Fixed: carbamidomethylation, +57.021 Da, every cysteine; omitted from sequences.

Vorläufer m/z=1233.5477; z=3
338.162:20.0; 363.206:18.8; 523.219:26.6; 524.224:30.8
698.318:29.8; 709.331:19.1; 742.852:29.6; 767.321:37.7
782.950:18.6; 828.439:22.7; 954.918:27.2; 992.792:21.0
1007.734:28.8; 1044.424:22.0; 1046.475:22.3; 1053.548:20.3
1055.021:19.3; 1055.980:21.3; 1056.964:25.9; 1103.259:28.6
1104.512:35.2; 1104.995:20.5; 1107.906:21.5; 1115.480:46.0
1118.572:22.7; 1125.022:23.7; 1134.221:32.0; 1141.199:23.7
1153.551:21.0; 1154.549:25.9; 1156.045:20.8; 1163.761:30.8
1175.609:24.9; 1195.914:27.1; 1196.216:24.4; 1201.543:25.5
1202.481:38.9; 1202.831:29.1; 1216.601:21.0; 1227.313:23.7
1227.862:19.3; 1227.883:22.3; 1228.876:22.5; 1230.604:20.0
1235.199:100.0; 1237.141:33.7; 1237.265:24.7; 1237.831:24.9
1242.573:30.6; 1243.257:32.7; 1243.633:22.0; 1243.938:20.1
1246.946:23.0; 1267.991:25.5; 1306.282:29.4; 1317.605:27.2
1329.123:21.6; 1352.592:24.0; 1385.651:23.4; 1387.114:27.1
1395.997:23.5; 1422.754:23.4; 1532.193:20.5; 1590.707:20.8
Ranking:
#1 MYFLTAHHCGMGTASTAASIVVYWNYQN[Deamidated]STCR, 0.20
#2 MYFLTAHHCGMGTASTAASIVVYWNYQ[Deamidated]NSTCR, 0.20
#3 MYFLTAHHCGMGTASTAASIVVYWN[Deamidated]YQNSTCR, 0.10
#4 none of these, 0.50
Positional isomers that this scan does not fully resolve.
Observed mass: 3697.621 Da
Peak assignments, assuming the first: b21++ (1104.512), b18++ (954.918), b25++ (1385.651), parent-NH3+++ (1227.883), y12+ (1590.707)

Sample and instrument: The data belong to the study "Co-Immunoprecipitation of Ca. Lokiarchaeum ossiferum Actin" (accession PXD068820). Material from Candidatus Lokiarchaeum ossiferum was analysed. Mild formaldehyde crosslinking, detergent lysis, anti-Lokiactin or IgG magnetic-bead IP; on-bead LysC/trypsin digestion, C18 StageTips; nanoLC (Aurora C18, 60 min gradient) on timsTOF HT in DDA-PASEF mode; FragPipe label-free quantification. Experimental condition: material: formaldehyde-crosslinked cell lysate; treatment: anti-Lokiactin antibody pull-down; extract: immunoprecipitation, on-bead digest. The sample was digested using trypsin. Acquired on timsTOF HT.